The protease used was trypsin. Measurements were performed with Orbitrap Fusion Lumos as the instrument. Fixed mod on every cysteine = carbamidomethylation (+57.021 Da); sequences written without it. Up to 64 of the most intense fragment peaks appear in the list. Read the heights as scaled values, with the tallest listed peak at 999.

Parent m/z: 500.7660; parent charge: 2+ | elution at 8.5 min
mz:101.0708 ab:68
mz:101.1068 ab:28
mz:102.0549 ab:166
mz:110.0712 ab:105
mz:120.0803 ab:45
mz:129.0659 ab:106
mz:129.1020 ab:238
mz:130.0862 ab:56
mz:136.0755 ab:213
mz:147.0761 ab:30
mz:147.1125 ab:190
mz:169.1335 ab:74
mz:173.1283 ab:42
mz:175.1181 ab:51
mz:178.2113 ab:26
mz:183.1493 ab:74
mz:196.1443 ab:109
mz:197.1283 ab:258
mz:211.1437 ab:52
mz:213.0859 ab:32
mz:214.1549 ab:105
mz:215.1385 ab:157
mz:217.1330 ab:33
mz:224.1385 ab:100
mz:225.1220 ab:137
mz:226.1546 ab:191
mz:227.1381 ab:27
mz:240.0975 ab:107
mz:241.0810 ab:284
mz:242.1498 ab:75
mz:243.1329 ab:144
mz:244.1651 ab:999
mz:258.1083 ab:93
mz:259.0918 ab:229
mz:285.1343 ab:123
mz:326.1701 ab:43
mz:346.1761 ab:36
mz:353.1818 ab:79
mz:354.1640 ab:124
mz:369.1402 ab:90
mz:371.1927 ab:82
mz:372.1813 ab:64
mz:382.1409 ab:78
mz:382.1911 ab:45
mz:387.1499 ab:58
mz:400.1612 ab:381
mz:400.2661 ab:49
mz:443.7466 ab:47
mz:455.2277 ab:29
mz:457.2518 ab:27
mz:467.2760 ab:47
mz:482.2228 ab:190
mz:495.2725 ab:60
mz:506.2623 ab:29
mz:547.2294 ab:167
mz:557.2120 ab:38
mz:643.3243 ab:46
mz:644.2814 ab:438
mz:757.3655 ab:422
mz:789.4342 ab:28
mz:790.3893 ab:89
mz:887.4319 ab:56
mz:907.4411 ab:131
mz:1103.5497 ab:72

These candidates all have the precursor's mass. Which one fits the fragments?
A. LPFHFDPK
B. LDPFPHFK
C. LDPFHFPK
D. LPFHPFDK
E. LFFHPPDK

Answer: A

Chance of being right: 99%
Labelled peaks: Imm-K (101.1068), Imm-H (110.0712), Imm-F (120.0803), y1-H2O+ (129.1020), y1-NH3+ (130.0862), y1+ (147.1125), a2+ (183.1493), b2+ (211.1437), y2-H2O+ (226.1546), y2-NH3+ (227.1381), y2+ (244.1651), internal HFD (400.1612), a4+ (467.2760), b4+ (495.2725), y4+ (506.2623), internal FHFD (547.2294), y5+ (643.3243), internal PFHFD (644.2814), b6+ (757.3655), y6+ (790.3893), y7+ (887.4319)